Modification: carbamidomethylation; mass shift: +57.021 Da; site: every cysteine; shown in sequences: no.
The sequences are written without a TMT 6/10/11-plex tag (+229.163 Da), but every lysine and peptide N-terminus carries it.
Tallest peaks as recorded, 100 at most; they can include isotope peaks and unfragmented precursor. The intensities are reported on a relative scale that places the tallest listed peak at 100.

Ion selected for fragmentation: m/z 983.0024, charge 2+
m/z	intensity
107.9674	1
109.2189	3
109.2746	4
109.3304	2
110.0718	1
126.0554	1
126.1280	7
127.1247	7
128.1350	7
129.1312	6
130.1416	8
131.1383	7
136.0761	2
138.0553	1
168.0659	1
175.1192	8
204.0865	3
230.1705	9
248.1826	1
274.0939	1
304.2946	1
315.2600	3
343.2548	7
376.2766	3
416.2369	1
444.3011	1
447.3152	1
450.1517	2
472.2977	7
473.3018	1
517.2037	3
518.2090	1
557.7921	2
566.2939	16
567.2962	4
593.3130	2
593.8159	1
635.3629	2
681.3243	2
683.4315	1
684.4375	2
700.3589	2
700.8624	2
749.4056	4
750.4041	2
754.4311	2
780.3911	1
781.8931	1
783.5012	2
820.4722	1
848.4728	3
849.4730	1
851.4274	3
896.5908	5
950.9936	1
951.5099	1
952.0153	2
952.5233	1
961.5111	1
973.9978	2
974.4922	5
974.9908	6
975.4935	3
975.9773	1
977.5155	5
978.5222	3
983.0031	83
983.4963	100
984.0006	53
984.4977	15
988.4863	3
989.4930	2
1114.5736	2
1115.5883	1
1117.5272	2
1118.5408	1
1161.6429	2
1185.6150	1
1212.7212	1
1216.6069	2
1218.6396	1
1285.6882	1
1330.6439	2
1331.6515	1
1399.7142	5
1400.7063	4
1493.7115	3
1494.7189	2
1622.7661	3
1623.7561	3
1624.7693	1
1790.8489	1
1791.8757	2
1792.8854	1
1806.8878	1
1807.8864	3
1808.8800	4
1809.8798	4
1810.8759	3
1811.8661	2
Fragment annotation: 175.1192: y1 +R; 566.2939: y4 +YVE; 681.3243: y5 +D; 780.3911: y6 +V; 851.4274: y7 +A; 988.4863: y8 +H; 1117.5272: y9 +E; 1216.6069: y10 +V; 1330.6439: y11 +N; 1493.7115: y12 +Y; 1622.7661: y13 +E; 343.2548: b1 +I; 472.2977: b2 +E; 635.3629: b3 +Y; 749.4056: b4 +N; 848.4728: b5 +V; 977.5155: b6 +E; 1114.5736: b7 +H; 557.7921: b7^2; 1185.6150: b8 +A; 593.3130: b8^2; 1399.7142: b10 +VD; 700.3589: b10^2; 781.8931: b11^2 +Y; 315.2600: a1; 444.3011: a2; 973.9978: precursor-18^2; 974.4922: precursor-17^2; 983.0031: precursor^2; 110.0718: immonium H; 136.0761: immonium Y; 230.1705: cleaved tag; 126.1280: tag reporter; 127.1247: tag reporter; 128.1350: tag reporter; 129.1312: tag reporter; 130.1416: tag reporter; 131.1383: tag reporter; 473.3018: b2 13C; 567.2962: y4 13C; 593.8159: b8^2 13C; 700.8624: b10^2 13C; 750.4041: b4 13C; 849.4730: b5 13C; 974.9908: precursor-17^2 13C; 975.4935: precursor-17^2 13C2; 978.5222: b6 13C; 983.4963: precursor^2 13C; 984.0006: precursor^2 13C2; 984.4977: precursor^2 13C3; 989.4930: y8 13C; 1331.6515: y11 13C; 1400.7063: b10 13C; 1494.7189: y12 13C; 1623.7561: y13 13C; 1624.7693: y13 13C2
ID: IEYNVEHAVDYVER
ID confidence: very strong
Not ruled out: none close
Calculated mass: 1963.9842 Da
Precursor error: +3.1 ppm
Share of listed intensity explained: 84%
Backbone bonds with an ion: 12 of 13
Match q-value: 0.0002
Observed mass: 1963.990 Da
Order taken from the database: V12-E13

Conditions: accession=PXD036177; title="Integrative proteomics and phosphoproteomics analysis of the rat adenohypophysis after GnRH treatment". The sample was prepared from Rattus norvegicus. Digestion was done with trypsin. The measurements used Q Exactive HF as the mass spectrometer and HCD for fragmentation.